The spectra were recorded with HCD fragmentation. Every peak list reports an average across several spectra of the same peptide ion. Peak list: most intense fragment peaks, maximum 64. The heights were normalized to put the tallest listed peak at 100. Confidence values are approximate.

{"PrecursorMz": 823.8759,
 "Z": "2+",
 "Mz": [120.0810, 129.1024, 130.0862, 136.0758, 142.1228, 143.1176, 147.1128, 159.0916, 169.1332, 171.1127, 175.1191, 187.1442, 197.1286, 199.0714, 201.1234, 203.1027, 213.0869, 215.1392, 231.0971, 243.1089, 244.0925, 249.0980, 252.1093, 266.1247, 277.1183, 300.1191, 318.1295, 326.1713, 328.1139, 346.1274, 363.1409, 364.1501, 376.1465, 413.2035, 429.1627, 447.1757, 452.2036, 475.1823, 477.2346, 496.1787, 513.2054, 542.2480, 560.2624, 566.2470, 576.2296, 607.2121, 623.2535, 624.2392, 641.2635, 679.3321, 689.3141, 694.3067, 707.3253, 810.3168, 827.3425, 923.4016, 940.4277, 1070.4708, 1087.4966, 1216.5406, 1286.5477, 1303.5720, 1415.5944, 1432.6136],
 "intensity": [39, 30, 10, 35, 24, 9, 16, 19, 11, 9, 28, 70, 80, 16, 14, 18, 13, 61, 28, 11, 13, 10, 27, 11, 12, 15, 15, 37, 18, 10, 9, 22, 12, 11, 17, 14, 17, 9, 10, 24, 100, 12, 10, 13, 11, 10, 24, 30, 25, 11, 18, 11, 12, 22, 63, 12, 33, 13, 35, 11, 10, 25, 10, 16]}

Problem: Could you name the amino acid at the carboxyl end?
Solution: D = aspartate.

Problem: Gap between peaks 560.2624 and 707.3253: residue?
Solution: The two peaks differ by 147.0629; this matches phenylalanine (F), residue mass 147.0684.

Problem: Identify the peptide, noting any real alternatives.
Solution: ITESEFLWQHNQD [secure, 99%]

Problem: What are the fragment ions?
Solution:
513.21  y4
197.13  b2-18
187.14  a2
827.34  y6
215.14  b2
120.08  imm F
326.17  b3-18
1087.50  y8
940.43  y7
624.24  y5-17
231.10  int(TE)
252.11  int(HN)
641.26  y5
1303.57  y10
496.18  y4-17
623.25  y5-18
810.32  y6-17
364.15  int(SEF)
159.09  imm W
689.31  b6-18
203.10  int(TE-28)
328.11  int(ESE-18)
452.20  int(WQH)
1432.61  y11
318.13  int(TES)
300.12  int(TES-18)
447.18  int(TESE)
566.25  int(WQHN)
213.09  int(TE-18)
1070.47  y8-17
244.09  y2-18
277.12  int(EF)
707.33  b6
542.25  b5-18
923.40  y7-17
376.15  y3
413.20  b4-18
243.11  int(NQ)
266.12  int(QH)
679.33  a6
1216.54  y9
560.26  b5
346.13  int(ESE)
1286.55  y10-17
1415.59  y11-17
477.23  int(SEFL)

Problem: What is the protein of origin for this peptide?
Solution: Transaldolase B (talB, P0A870), residues 276 to 288.

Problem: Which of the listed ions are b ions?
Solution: b2, b5 and b6.

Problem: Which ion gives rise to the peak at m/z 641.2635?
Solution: m/z 641.2635 represents y5, namely the last 5 residues (QHNQD), charge 1+.

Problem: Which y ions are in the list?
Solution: y3, y4, y5, y6, y7, y8, y9, y10 and y11.